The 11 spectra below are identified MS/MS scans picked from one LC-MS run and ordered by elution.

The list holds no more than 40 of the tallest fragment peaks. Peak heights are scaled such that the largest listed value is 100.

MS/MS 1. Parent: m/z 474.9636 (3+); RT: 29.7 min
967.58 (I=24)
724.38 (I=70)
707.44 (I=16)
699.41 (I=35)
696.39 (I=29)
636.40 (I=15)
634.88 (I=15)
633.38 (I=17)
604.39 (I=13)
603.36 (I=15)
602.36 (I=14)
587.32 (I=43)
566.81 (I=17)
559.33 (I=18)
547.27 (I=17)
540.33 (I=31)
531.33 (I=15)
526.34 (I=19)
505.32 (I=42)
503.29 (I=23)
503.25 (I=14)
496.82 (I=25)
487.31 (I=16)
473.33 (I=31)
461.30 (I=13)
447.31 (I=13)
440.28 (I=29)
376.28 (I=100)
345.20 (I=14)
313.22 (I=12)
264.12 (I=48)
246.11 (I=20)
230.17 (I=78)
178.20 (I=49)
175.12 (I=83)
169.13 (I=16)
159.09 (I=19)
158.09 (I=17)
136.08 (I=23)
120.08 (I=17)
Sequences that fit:
  (+229.16)-ARPVAPVASVAR (prob. 0.90)
Peak identities:
ion	m/z
y1	175.12
intact tag	230.17
y7	699.41
b2-NH3	440.28
y5	503.29
y1-NH3	158.09
b5-NH3	707.44
b8-H2O++	487.31
b9-NH3++	531.33
b4-NH3	636.40
y6	602.36

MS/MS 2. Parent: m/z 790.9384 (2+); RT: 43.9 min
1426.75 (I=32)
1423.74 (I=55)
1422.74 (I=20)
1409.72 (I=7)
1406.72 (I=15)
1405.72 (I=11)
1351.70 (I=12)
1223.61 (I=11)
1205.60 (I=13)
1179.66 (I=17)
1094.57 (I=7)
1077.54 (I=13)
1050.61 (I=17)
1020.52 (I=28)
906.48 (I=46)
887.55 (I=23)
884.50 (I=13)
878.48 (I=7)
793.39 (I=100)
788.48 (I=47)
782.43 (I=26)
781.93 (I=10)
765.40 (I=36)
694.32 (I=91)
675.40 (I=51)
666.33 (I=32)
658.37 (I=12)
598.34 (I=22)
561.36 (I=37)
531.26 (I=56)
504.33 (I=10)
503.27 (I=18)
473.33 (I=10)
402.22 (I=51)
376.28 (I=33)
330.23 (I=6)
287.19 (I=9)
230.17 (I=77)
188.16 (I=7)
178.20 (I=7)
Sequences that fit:
  (+229.16)-GDEYVINGQK(+229.16) (prob. 0.99)
Peak identities:
ion	m/z
b5	793.39
b4	694.32
intact tag	230.17
b3	531.26
y4	675.40
b2	402.22
y5	788.48
b6	906.48
y3	561.36
a5	765.40
y1	376.28
a4	666.33
b7	1020.52
precursor-NH3++	782.43
y6	887.55
a3	503.27
y7	1050.61
y8	1179.66
b9	1205.60
b8	1077.54
y4-NH3	658.37
y2	504.33
precursor-H2O++	781.93
b1	287.19
a6	878.48

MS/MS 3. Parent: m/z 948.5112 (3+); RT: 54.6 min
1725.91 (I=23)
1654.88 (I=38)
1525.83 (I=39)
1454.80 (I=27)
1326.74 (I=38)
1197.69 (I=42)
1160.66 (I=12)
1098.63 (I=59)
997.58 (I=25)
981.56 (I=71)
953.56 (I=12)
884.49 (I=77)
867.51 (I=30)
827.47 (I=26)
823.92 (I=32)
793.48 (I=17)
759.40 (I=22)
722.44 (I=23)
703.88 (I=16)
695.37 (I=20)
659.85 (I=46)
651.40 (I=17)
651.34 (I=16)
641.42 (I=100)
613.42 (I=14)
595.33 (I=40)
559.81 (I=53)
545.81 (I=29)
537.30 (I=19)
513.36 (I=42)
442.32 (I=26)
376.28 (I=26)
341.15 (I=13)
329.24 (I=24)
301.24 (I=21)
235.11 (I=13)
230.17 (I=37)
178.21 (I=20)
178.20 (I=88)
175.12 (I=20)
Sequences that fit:
  (+229.16)-VIAQPENHAEAQEVTIGPQSVAVAR (prob. 0.99)
Peak identities:
ion	m/z
b4	641.42
y9	884.49
b7	981.56
y11	1098.63
b8++	559.81
b10++	659.85
y12	1197.69
b3	513.36
b9++	595.33
y15	1525.83
y16	1654.88
y13	1326.74
intact tag	230.17
b13++	823.92
b6	867.51
y14	1454.80
b2	442.32
y8	827.47
y10	997.58
b1	329.24
y17	1725.91
b12++	759.40
a1	301.24
b11++	695.37
y1	175.12
b10-NH3++	651.34
a4	613.42
int PEN	341.15
a7	953.56

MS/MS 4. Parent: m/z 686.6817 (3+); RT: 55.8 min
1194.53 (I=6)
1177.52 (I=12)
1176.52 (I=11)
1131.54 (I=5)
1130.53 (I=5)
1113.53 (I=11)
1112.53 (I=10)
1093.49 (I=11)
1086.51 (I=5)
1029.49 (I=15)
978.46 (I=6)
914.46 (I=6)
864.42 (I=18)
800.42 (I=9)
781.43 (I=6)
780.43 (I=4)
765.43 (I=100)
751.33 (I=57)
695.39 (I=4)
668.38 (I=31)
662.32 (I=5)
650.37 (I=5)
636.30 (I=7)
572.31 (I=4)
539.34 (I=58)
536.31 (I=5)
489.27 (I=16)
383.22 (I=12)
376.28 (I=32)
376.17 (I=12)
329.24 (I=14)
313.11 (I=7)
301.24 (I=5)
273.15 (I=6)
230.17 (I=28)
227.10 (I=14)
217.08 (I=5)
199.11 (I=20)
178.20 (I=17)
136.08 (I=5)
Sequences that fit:
  (+229.16)-VC(+57.02)M(+15.99)DLNDTVPEYK(+229.16) (prob. 0.99)
Peak identities:
ion	m/z
y4	765.43
y2	539.34
b4	751.33
y1	376.28
y3	668.38
intact tag	230.17
int PE-CO	199.11
b5	864.42
b2	489.27
b7-CH4SO	1029.49
int PE	227.10
b1	329.24
y4++	383.22
b8-H2O 13C	1177.52
b8-H2O	1176.52
b7	1093.49
b5-CH4SO	800.42
b3	636.30
b6	978.46
b6-CH4SO	914.46
b8	1194.53
y3-H2O	650.37
b8-CH4SO 13C	1131.54
int DT	217.08
a1	301.24
b8-CH4SO	1130.53
Imm-Y	136.08
b3-CH4SO	572.31

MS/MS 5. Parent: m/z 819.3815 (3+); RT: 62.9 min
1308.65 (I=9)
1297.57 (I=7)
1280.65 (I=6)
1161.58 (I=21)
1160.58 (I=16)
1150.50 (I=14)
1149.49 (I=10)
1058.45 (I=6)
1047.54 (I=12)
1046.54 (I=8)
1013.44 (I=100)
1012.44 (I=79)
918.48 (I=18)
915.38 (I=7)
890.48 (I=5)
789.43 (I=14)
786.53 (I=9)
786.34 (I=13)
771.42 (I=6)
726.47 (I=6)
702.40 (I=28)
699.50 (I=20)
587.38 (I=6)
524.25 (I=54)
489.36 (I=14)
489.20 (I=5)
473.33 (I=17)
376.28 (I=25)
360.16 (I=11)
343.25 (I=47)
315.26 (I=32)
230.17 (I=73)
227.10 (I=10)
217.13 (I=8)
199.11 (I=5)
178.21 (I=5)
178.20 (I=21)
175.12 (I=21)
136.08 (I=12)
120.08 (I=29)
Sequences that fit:
  (+229.16)-IPFDSEQNFHPEFDGYER (prob. 0.99)
Peak identities:
ion	m/z
y8 13C	1013.44
y8	1012.44
intact tag	230.17
y4	524.25
b1	343.25
a1	315.26
Imm-F	120.08
b4	702.40
y1	175.12
b8 13C	1161.58
b6	918.48
b8	1160.58
b5	789.43
y9 13C	1150.50
y6	786.34
Imm-Y	136.08
int PFD	360.16
y9	1149.49
int PE	227.10
b7	1046.54
y7	915.38
b5-H2O	771.42
b3	587.38
a6	890.48
int PE-CO	199.11
int PEFD	489.20

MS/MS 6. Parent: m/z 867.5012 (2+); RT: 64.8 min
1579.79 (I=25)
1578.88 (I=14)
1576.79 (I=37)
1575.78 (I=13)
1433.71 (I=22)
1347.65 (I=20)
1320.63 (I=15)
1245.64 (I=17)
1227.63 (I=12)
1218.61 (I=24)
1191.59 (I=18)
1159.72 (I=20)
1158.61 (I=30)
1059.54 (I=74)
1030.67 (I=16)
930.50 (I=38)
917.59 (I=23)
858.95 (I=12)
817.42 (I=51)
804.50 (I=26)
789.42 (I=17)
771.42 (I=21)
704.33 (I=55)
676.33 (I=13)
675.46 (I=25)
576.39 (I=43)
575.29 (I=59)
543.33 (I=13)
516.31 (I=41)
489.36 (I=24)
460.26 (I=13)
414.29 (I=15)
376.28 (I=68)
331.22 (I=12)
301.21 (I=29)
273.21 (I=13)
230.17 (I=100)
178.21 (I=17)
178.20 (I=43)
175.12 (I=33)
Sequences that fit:
  (+229.16)-TEDELLEVSLK(+229.16) (prob. 0.99)
Peak identities:
ion	m/z
intact tag	230.17
b7	1059.54
y1	376.28
b3	575.29
b4	704.33
b5	817.42
y3	576.39
b6	930.50
b8	1158.61
y5	804.50
y4	675.46
y2	489.36
y6	917.59
y8	1159.72
b9	1245.64
a5	789.42
y7	1030.67
b2	460.26
a4	676.33
b1	331.22
b9-H2O	1227.63

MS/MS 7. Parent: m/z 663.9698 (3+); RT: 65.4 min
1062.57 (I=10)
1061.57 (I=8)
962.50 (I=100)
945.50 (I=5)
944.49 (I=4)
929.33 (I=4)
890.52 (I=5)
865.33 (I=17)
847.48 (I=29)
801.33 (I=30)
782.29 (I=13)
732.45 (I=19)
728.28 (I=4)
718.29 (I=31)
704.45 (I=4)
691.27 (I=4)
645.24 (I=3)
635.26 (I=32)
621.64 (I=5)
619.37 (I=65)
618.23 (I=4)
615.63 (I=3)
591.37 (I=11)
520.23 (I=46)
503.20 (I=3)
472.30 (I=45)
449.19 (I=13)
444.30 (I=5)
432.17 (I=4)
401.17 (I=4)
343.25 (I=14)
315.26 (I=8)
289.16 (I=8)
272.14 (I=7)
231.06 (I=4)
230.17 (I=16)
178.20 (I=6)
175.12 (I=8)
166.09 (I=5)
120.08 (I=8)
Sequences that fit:
  (+229.16)-IEFLDDVM(+15.99)M(+15.99)DAC(+57.02)NR (prob. 0.99)
Peak identities:
ion	m/z
b6	962.50
b3	619.37
y4	520.23
b2	472.30
y5	635.26
y6-CH4SO	718.29
b5	847.48
b4	732.45
y7-CH4SO	865.33
intact tag	230.17
b1	343.25
y3	449.19
y6	782.29
a3	591.37
b7 13C	1062.57
Imm-F	120.08
y1	175.12
a1	315.26
b7	1061.57
y2	289.16
y2-NH3	272.14
a2	444.30
b6-H2O 13C	945.50
b6-H2O	944.49
y7	929.33
y3-NH3	432.17
a4	704.45
int DD	231.06
y5-NH3	618.23
y4-NH3	503.20

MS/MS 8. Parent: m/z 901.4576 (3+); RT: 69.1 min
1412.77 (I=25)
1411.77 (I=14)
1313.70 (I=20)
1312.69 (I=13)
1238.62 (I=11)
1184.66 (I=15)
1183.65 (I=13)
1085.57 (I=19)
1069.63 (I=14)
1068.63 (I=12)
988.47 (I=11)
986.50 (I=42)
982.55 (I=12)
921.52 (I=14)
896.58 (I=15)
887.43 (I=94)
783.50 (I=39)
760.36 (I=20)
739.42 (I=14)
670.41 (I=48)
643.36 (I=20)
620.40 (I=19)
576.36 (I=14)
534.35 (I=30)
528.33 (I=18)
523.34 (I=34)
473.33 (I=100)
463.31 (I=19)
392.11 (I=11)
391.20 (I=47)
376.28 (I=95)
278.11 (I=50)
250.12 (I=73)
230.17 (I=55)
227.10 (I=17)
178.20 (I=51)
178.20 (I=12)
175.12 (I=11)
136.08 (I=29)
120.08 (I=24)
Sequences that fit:
  (+229.16)-GAAVDEDVVTSVADEM(+15.99)TFFPK(+229.16) (prob. 0.90)
Peak identities:
ion	m/z
y2	473.33
y1	376.28
b7	887.43
intact tag	230.17
b8	986.50
Imm-F	120.08
b5	643.36
b9	1085.57
y3	620.40
b4	528.33
int DEM(+15.99)	392.11

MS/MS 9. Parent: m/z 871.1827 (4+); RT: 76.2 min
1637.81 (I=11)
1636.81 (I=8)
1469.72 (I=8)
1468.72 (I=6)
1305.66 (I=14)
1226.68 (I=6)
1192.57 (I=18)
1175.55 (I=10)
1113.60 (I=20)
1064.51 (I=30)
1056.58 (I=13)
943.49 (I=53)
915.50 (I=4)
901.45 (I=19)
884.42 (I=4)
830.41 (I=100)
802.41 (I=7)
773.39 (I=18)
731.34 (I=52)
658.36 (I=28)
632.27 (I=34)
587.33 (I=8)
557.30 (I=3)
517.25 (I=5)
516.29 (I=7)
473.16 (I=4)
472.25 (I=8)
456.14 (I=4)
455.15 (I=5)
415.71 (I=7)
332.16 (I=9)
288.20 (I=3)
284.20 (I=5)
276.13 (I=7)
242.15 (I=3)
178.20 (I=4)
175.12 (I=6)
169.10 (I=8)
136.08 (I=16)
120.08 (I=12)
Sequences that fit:
  (+229.16)-DGDDVVIIGLFQGDGDPAYLQYQDAANNLR (prob. 0.99)
Peak identities:
ion	m/z
b6	830.41
b7	943.49
b5	731.34
b4	632.27
y9	1064.51
y6	658.36
b9	1113.60
y8	901.45
y10	1192.57
y7	773.39
Imm-Y	136.08
y11	1305.66
b8	1056.58
Imm-F	120.08
y14 13C	1637.81
y10-NH3	1175.55
int PAY	332.16
y5	587.33
int PA	169.10
y14	1636.81
y12 13C	1469.72
a6	802.41
y4	516.29
int FQ	276.13
y12	1468.72
b10	1226.68
y1	175.12
int IIG	284.20
b3	517.25
y8-NH3	884.42
a7	915.50
y2	288.20
int LQ	242.15

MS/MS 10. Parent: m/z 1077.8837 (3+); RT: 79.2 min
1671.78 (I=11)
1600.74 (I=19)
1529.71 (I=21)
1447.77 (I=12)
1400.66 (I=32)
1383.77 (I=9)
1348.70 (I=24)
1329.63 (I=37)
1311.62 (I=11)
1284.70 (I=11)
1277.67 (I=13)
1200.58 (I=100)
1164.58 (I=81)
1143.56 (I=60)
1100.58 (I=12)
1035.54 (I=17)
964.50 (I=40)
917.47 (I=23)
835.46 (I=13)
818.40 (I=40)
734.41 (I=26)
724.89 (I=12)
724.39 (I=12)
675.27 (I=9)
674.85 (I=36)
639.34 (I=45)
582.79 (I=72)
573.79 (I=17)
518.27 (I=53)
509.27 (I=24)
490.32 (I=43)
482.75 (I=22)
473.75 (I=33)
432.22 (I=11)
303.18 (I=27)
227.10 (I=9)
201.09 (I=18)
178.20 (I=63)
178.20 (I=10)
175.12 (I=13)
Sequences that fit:
  (+229.16)-FLPM(+15.99)TEAELAVLAAEAEGPEVGTVEEQR (prob. 0.99)
Peak identities:
ion	m/z
y11	1200.58
b8	1164.58
y10	1143.56
b2	490.32
b6	964.50
y7	818.40
y12	1329.63
y13	1400.66
y2	303.18
b4	734.41
b10	1348.70
y8	917.47
y14	1529.71
y15	1600.74
int EA	201.09
b7	1035.54
b9	1277.67
y1	175.12
b5	835.46
b8-CH4SO	1100.58
b11	1447.77
y12-H2O	1311.62
y16	1671.78
y3	432.22
b10-CH4SO	1284.70
int PM(+15.99)TEAE	675.27
b11-CH4SO	1383.77
int PE	227.10

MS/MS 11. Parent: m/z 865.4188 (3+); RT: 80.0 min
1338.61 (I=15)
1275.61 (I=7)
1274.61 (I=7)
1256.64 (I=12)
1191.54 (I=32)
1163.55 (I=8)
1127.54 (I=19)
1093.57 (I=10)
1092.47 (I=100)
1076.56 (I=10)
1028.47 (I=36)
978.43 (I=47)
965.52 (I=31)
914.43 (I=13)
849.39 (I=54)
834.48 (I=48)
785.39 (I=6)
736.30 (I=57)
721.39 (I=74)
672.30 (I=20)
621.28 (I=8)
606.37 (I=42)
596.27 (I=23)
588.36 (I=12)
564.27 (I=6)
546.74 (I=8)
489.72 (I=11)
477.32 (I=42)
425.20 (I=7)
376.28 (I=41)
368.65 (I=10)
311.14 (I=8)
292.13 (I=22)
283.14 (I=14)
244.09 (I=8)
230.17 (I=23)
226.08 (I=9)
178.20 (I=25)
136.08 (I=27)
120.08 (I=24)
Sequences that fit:
  (+229.16)-DM(+15.99)EDLENVFYQMIDETK(+229.16) (prob. 0.99)
Peak identities:
ion	m/z
b7	1092.47
y4	721.39
b4	736.30
b5	849.39
y5	834.48
b6	978.43
y2	477.32
y3	606.37
y1	376.28
b7-CH4SO	1028.47
b8	1191.54
y6	965.52
Imm-Y	136.08
Imm-F	120.08
intact tag	230.17
int YQ	292.13
b4-CH4SO	672.30
b8-CH4SO	1127.54
b9	1338.61
int FY-CO	283.14
b6-CH4SO	914.43
y8	1256.64
y3-H2O	588.36
y7	1093.57
y7-NH3	1076.56
int EN-H2O	226.08
int FY	311.14
b3	621.28
a8	1163.55
int EN	244.09
b9-CH4SO 13C	1275.61
b9-CH4SO	1274.61
b5-CH4SO	785.39

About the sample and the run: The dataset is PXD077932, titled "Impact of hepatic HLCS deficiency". The analysed material came from Mus musculus. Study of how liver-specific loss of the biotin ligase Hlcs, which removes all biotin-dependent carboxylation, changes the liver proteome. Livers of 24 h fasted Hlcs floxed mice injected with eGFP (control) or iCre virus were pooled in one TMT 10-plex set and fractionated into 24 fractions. Experimental condition: run type: fraction series; material: liver; genotype: Hlcs floxed; time: 24 h fasted; tmt mix: eGFP-injected control and iCre-injected Hlcs liver knockout; fraction: 15. Digestion: trypsin. Spectra were acquired by HCD fragmentation; the instrument was Orbitrap Fusion Lumos.